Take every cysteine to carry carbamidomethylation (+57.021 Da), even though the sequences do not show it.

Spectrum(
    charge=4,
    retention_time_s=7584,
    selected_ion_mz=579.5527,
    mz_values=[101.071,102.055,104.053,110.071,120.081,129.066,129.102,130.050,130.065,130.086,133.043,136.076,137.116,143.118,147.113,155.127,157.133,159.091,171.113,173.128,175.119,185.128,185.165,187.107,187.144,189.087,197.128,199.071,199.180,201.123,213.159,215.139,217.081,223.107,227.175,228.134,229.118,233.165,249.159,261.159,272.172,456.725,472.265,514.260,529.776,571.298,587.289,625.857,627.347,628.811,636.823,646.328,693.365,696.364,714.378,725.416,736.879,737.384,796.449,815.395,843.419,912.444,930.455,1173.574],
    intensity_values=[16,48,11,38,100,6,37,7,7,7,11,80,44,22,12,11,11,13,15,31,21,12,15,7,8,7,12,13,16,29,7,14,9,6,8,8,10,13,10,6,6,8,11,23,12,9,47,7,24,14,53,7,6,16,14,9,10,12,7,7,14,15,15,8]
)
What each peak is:
175.119	y1
725.416	y5
796.449	y6
472.265	y7^2
529.776	y8^2
1173.574	y9
587.289	y9^2
636.823	y10^2
693.365	y11^2
736.879	y12^2
514.260	b4
627.347	b5
714.378	b6
843.419	b7
930.455	b8
696.364	b6-18
912.444	b8-18
456.725	b8-18^2
173.128	LS-28 internal
185.165	IV-28 internal
189.087	SE-28 internal
199.071	SE-18 internal
201.123	LS internal
213.159	IV internal
217.081	SE internal
229.118	DL internal
102.055	immonium E
104.053	immonium M
120.081	immonium F
136.076	immonium Y
737.384	y12^2 M+1
Putative peptide: RLEDLSESIVN[+0.9840]DFAYMKKR
Posterior probability: 0.99
Modifications: deamidation on N11
Mass error: +8.2 ppm
Protein match: Transmembrane emp24 domain-containing protein 10 (TMED10, P49755)
Protein's organism: Homo sapiens

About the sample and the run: The specimen is from Homo sapiens. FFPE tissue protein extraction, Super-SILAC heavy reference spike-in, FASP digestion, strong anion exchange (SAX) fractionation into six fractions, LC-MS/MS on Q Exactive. Experimental condition: material: prostate tissue (FFPE radical prostatectomy); extract: whole cell protein extract, SAX fractionated; method: Super-SILAC spike-in reference, Q Exactive. Cleaved with trypsin. Peptide fragmentation: HCD.